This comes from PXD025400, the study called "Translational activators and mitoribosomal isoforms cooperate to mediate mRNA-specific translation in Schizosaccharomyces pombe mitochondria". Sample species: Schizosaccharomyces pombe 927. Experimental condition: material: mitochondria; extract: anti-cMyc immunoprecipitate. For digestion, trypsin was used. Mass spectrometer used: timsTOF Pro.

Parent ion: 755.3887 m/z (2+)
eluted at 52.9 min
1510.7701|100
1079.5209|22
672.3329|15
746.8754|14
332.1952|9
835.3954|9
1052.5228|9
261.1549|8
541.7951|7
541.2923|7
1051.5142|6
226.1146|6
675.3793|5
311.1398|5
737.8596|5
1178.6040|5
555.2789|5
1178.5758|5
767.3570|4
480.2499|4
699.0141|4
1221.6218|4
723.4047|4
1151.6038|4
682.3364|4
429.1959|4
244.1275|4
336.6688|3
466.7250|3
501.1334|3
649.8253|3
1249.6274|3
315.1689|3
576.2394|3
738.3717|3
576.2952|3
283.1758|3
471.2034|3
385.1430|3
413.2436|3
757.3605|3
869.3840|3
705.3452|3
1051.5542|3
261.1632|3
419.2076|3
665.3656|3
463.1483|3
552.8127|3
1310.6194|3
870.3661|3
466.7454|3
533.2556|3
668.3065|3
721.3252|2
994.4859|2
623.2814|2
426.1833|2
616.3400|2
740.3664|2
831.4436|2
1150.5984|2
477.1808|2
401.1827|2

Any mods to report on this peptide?
No, none to report.

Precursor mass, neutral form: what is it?
Evaluating 2 × (m/z − 1.00728) gives 1508.763 Da.

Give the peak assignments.
244.1275 (y2-17) | 261.1549 (y2) | 315.1689 (y3-17) | 332.1952 (y3) | 336.6688 (b6^2+) | 429.1959 (b4) | 466.7250 (b8^2+) | 541.2923 (y9^2+) | 541.7951 (y9^2+ M+1) | 672.3329 (b6) | 675.3793 (y6) | 682.3364 (b12^2+) | 746.8754 (precursor-17^2+) | 835.3954 (b7) | 1051.5142 (a9) | 1079.5209 (b9) | 1178.5758 (b10) | 1178.6040 (y10-18) | 1221.6218 (a11) | 1249.6274 (b11)

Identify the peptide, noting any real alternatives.
AIEDSRYPFVANK
Probability: 0.99